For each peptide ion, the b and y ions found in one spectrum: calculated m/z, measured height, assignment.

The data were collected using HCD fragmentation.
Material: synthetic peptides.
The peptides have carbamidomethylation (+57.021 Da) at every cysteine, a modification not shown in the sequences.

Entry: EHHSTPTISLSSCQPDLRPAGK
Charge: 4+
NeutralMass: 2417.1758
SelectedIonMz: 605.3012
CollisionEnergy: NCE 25
mz: [147.113, 267.109, 321.208, 372.224, 395.678, 427.248, 439.219, 452.220, 476.914, 495.736, 543.619, 552.278, 571.293, 592.247, 595.794, 609.652, 614.809, 641.409, 658.325, 714.867, 758.383, 790.348, 814.925, 853.489, 903.432]
intensity: [7.20, 4.82, 3.87, 5.18, 15.23, 14.07, 4.05, 10.34, 4.44, 16.55, 3.38, 9.30, 11.11, 13.99, 4.04, 13.75, 29.32, 8.14, 100.00, 32.54, 68.99, 14.93, 11.25, 10.53, 7.44]
assignment: ["y1", "b2", "y6++", "y4", "b7++", "y8++", "y12+++", "b8++", "y13+++", "b9++", "y15+++", "b10++", "y10++", "b5", "b11++", "y17+++", "y11++", "y6", "y12++", "y13++", "y14++", "b7", "y15++", "y8", "b8"]

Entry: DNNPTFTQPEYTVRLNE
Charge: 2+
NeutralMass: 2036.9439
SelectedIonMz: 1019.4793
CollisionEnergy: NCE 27
mz: [148.060, 230.077, 262.103, 344.120, 375.187, 441.173, 531.289, 542.221, 560.785, 630.357, 689.289, 731.405, 790.337, 832.389, 847.923, 888.931, 894.468, 904.944, 918.395, 945.953, 961.966, 1023.511, 1120.563, 1248.622, 1349.670, 1496.738, 1694.838]
intensity: [0.65, 16.20, 2.46, 11.33, 1.13, 1.91, 14.42, 4.28, 0.67, 5.66, 6.68, 13.22, 6.59, 2.17, 39.72, 2.93, 8.95, 5.32, 7.09, 4.44, 3.92, 2.38, 100.00, 19.32, 21.85, 5.19, 0.77]
assignment: ["y1", "b2", "y2", "b3", "y3", "b4", "y4", "b5", "y9++", "y5", "b6", "y6", "b7", "b14++", "y14++", "b15++", "y7", "y15++", "b8", "b16++", "y16++", "y8", "y9", "y10", "y11", "y12", "y14"]

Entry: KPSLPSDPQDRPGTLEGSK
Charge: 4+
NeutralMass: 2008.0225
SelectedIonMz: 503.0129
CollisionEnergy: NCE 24
mz: [147.113, 157.097, 226.155, 262.166, 291.166, 305.682, 363.195, 394.711, 420.209, 426.271, 428.890, 467.232, 472.762, 475.751, 528.594, 530.275, 594.304, 595.299, 610.356, 621.646, 642.831, 700.344, 725.383, 738.876, 743.860, 788.415]
intensity: [3.88, 0.57, 2.91, 3.09, 2.71, 0.88, 6.02, 0.75, 1.41, 22.40, 100.00, 4.91, 1.38, 0.70, 4.76, 12.68, 11.53, 3.12, 4.88, 0.97, 69.63, 6.78, 29.47, 0.95, 4.06, 0.76]
assignment: ["y1", "b3++", "b2", "b5++", "y3", "b6++", "b7++", "y8++", "y4", "b4", "y12+++", "y13+++", "y9++", "b9++", "y15+++", "y10++", "y11++", "y17+++", "b6", "b18+++", "y12++", "y13++", "b7", "b14++", "y14++", "y8"]

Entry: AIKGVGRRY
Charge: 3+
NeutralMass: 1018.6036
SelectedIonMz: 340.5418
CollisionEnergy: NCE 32
mz: [182.081, 185.128, 325.690, 338.182, 354.201, 418.248, 474.791, 551.305, 650.373, 707.395]
intensity: [1.40, 2.63, 2.85, 2.48, 39.36, 100.00, 15.69, 1.34, 1.05, 4.54]
assignment: ["y1", "b2", "y5++", "y2", "y6++", "y7++", "y8++", "y4", "y5", "y6"]

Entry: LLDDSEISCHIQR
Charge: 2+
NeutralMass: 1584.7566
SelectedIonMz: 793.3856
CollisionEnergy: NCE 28
mz: [175.119, 227.175, 303.178, 342.202, 400.695, 416.262, 457.229, 457.237, 521.759, 544.261, 553.320, 565.275, 622.788, 673.304, 680.302, 713.351, 736.844, 786.388, 800.383, 873.420, 913.467, 1033.451, 1042.510, 1129.542, 1170.510, 1244.569, 1283.594, 1359.596, 1411.652, 1472.680]
intensity: [17.29, 23.29, 28.88, 11.94, 1.28, 16.05, 15.66, 15.66, 1.98, 5.55, 21.46, 20.69, 25.39, 22.99, 61.91, 24.40, 32.50, 8.46, 100.00, 1.81, 44.78, 0.77, 19.06, 21.28, 7.34, 13.59, 7.64, 39.65, 5.93, 2.32]
assignment: ["y1", "b2", "y2", "b3", "y6++", "y3", "b4", "y7++", "y8++", "b5", "y4", "y9++", "y10++", "b6", "y11++", "y5", "y12++", "b7", "y6", "b8", "y7", "b9", "y8", "y9", "b10", "y10", "b11", "y11", "b12", "y12"]

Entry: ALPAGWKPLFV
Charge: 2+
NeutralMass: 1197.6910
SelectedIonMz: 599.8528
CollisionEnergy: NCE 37
mz: [118.086, 185.128, 265.155, 282.181, 378.239, 475.292, 507.792, 564.334, 596.319, 603.386, 789.466, 821.467, 846.487, 917.524, 1014.577]
intensity: [21.29, 22.79, 86.38, 8.01, 4.64, 100.00, 12.90, 3.10, 1.68, 35.33, 3.81, 1.93, 28.52, 36.04, 7.74]
assignment: ["y1", "b2", "y2", "b3", "y3", "y4", "y9++", "y10++", "b6", "y5", "y6", "b8", "y7", "y8", "y9"]

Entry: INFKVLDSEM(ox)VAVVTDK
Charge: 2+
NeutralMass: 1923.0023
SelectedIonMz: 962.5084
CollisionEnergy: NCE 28
mz: [147.113, 228.134, 363.187, 462.256, 602.366, 715.450, 775.411, 830.477, 848.945, 1094.540, 1209.567, 1322.651, 1421.719, 1462.761]
intensity: [18.35, 37.67, 57.86, 86.52, 96.04, 34.55, 32.86, 35.33, 20.31, 63.77, 34.13, 100.00, 53.96, 23.36]
assignment: ["y1", "b2", "y3", "y4", "b5", "b6", "y14++", "b7", "y15++", "y10", "y11", "y12", "y13", "b13"]

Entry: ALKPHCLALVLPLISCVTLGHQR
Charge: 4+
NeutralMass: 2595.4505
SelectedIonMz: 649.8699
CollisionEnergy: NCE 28
mz: [175.119, 185.128, 303.178, 356.198, 410.729, 440.236, 460.919, 485.748, 497.258, 502.789, 529.264, 542.997, 552.323, 585.806, 608.865, 610.342, 642.348, 690.874, 711.390, 713.934, 796.951, 804.784, 810.458, 820.450, 970.489, 1057.521, 1216.724, 1380.742]
intensity: [2.93, 21.17, 5.02, 4.08, 13.37, 4.81, 16.46, 2.71, 17.41, 32.52, 11.72, 2.57, 3.25, 10.34, 35.16, 10.34, 5.11, 100.00, 19.24, 16.65, 8.87, 8.68, 8.17, 6.65, 5.37, 10.83, 7.97, 3.62]
assignment: ["y1", "b2", "y2", "y6++", "b7++", "y3", "y12+++", "y8++", "y4", "b9++", "y9++", "b15+++", "b10++", "y10++", "b11++", "y5", "y11++", "y12++", "y6", "b13++", "y14++", "y21+++", "y7", "b7", "y8", "y9", "b11", "y12"]

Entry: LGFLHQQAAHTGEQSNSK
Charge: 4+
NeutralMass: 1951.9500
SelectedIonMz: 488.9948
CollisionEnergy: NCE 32
mz: [147.113, 171.113, 234.145, 284.666, 318.181, 348.188, 425.699, 435.220, 494.228, 508.238, 529.747, 545.933, 552.291, 563.278, 565.265, 594.955, 602.955, 613.963, 629.295, 692.321, 693.324, 695.847, 749.342, 761.853, 818.395, 850.390, 987.449, 1058.486, 1129.523]
intensity: [9.84, 11.10, 11.15, 1.07, 4.86, 3.68, 2.48, 7.98, 13.85, 35.16, 3.67, 20.08, 1.09, 6.62, 4.42, 17.98, 3.41, 100.00, 4.21, 3.62, 14.94, 1.50, 26.44, 28.91, 7.32, 30.40, 6.00, 2.12, 2.03]
assignment: ["y1", "b2", "y2", "b5++", "b3", "y3", "y8++", "y4", "y9++", "y14+++", "y10++", "y15+++", "b10++", "y5", "y11++", "y16+++", "b17+++", "y17+++", "y12++", "y6", "y13++", "b13++", "y7", "y14++", "y15++", "y8", "y9", "y10", "y11"]

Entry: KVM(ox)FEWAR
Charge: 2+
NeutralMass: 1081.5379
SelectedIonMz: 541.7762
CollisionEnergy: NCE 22
mz: [175.119, 228.171, 246.156, 375.206, 428.195, 432.235, 477.729, 522.274, 561.278, 651.317, 708.346, 837.396, 855.382, 908.433, 954.450]
intensity: [20.86, 23.82, 7.89, 7.97, 6.84, 35.11, 29.31, 7.08, 8.26, 20.74, 48.84, 7.17, 98.56, 13.93, 100.00]
assignment: ["y1", "b2", "y2", "b3", "y6++", "y3", "y7++", "b4", "y4", "b5", "y5", "b6", "y6", "b7", "y7"]

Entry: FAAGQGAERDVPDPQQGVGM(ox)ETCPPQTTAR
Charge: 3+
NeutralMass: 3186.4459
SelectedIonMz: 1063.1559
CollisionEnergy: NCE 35
mz: [175.119, 219.113, 246.156, 290.150, 337.185, 347.204, 385.711, 448.251, 475.230, 551.767, 576.310, 673.363, 706.334, 732.331, 732.334, 770.416, 834.392, 862.903, 888.432, 912.437, 930.446, 937.430, 1003.459, 1031.494, 1043.470, 1102.528, 1160.536, 1199.580, 1307.572, 1314.607, 1364.593, 1463.662, 1520.683, 1520.696, 1539.719, 1648.742, 1667.777, 1724.799]
intensity: [9.61, 18.96, 11.14, 5.73, 5.30, 8.28, 22.49, 11.85, 2.53, 1.95, 4.46, 22.47, 1.93, 2.21, 2.21, 100.00, 2.18, 3.20, 5.39, 3.21, 31.23, 7.51, 32.32, 29.08, 2.41, 36.04, 17.88, 2.34, 3.50, 68.16, 19.18, 3.27, 7.83, 7.83, 7.46, 1.77, 3.55, 3.43]
assignment: ["y1", "b2", "y2", "b3", "y6++", "y3", "y7++", "y4", "b5", "b11++", "y5", "y6", "b14++", "b8", "y13++", "y7", "b16++", "b17++", "b9", "b18++", "y8", "y17++", "b10", "y9", "y19++", "b11", "y10", "b12", "y11", "b13", "y12", "y13", "y14", "y29++", "b15", "y15", "b16", "b17"]

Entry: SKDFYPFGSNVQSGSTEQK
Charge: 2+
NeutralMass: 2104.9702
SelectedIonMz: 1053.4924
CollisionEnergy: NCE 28
mz: [147.113, 216.134, 275.171, 331.161, 478.230, 505.262, 641.293, 649.315, 733.350, 736.347, 738.346, 814.881, 864.406, 885.414, 888.415, 942.436, 963.474, 980.440, 1029.468, 1077.517, 1164.549, 1221.571, 1242.579, 1368.639, 1370.638, 1457.670, 1465.692, 1628.755]
intensity: [1.68, 10.29, 9.67, 15.73, 17.05, 2.23, 71.88, 6.90, 16.76, 16.35, 2.07, 9.30, 10.75, 11.73, 3.14, 5.36, 2.80, 2.76, 3.01, 7.34, 8.04, 19.12, 8.90, 5.26, 7.43, 1.96, 100.00, 6.49]
assignment: ["y1", "b2", "y2", "b3", "b4", "y4", "b5", "y6", "y14++", "y7", "b6", "y15++", "y8", "b7", "y16++", "b8", "y9", "b18++", "b9", "y10", "y11", "y12", "b11", "y13", "b12", "b13", "y14", "y15"]

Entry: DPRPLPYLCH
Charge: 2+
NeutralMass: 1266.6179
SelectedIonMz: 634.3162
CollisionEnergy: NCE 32
mz: [156.077, 316.107, 338.692, 369.188, 429.191, 476.766, 528.276, 576.803, 579.325, 592.255, 689.308, 839.441, 899.444, 952.525, 1112.556]
intensity: [45.09, 16.24, 0.83, 0.79, 2.82, 0.33, 1.15, 100.00, 1.10, 0.84, 6.30, 1.41, 4.85, 1.14, 0.99]
assignment: ["y1", "y2", "b6++", "b3", "y3", "b8++", "y8++", "y9++", "b5", "y4", "y5", "b7", "y7", "b8", "b9"]

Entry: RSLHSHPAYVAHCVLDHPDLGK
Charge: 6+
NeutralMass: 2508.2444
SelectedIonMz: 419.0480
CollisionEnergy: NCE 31
mz: [147.113, 159.113, 204.134, 240.130, 244.140, 247.645, 265.153, 291.161, 296.160, 317.218, 333.682, 357.224, 359.691, 391.196, 408.217, 430.880, 432.245, 443.736, 447.738, 452.902, 487.582, 494.283, 506.246, 525.267, 529.298, 539.269, 574.802, 577.287, 581.315, 610.320, 615.306, 645.817, 666.357, 681.335, 718.374, 781.384, 894.468]
intensity: [52.15, 9.08, 57.76, 10.85, 20.74, 11.21, 100.00, 7.04, 6.42, 66.21, 16.74, 28.54, 86.96, 19.26, 19.62, 7.76, 50.05, 69.19, 13.72, 6.21, 8.58, 48.66, 29.66, 76.37, 84.47, 13.44, 30.88, 18.86, 54.49, 32.79, 6.51, 12.52, 18.65, 16.78, 34.52, 11.27, 13.79]
assignment: ["y1", "y3++", "y2", "b6+++", "b2", "b4++", "y5++", "b5++", "b8+++", "y3", "y6++", "b3", "b6++", "y7++", "b7++", "y11+++", "y4", "b8++", "y8++", "b12+++", "y13+++", "b4", "b13+++", "b9++", "y5", "b14+++", "b10++", "y10++", "b5", "b11++", "b16+++", "y11++", "y6", "y12++", "b6", "y7", "y8"]